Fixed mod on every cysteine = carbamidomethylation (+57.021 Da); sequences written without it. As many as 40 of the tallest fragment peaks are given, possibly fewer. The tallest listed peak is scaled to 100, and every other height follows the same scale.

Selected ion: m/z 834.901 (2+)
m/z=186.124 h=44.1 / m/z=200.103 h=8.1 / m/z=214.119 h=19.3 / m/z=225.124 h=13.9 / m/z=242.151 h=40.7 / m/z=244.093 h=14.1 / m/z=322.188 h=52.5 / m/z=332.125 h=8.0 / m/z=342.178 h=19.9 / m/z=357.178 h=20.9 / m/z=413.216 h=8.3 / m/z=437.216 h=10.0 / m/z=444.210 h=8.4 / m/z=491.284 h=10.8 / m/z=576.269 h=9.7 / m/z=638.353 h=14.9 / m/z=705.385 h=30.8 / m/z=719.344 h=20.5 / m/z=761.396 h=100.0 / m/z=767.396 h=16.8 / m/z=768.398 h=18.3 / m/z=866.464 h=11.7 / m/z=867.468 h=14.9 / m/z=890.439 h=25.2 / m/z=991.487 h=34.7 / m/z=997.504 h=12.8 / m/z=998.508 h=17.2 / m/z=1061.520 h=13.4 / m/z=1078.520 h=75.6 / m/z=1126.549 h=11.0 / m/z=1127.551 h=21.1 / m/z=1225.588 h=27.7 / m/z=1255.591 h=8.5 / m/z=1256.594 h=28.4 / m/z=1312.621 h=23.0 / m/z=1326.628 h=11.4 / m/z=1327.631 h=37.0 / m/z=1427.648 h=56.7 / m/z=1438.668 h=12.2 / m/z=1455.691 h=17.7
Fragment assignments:
225.124 b2-NH3
242.151 b2
244.093 internal QD
322.188 y2
357.178 b3
437.216 y3
444.210 b4
761.396 y6
890.439 y7
991.487 y8
1078.520 y9
1225.588 y10
1312.621 y11
1427.648 y12
Ranked matches:
  LQDSFSTEPNLDFR, probability 0.99
Molecular formula: C73H109N19O26 | Backbone bonds with an ion: 9 of 13 | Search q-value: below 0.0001 | Observed mass: 1667.787 Da
Likely co-fragmented peptide: NVQAEEMVEFSSGLK, 2+, precursor 834.40. Ions: b2 214.119, b3 342.178, b4 413.216, y5 491.284, y6 638.353, y7 767.396, y8 866.464, y9 997.504, y10 1126.549, y11 1255.591, y12 1326.628

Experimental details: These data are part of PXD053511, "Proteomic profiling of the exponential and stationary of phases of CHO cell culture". Material from Cricetulus griseus was analysed. Digestion enzyme: trypsin. Acquisition: HCD on Orbitrap Eclipse.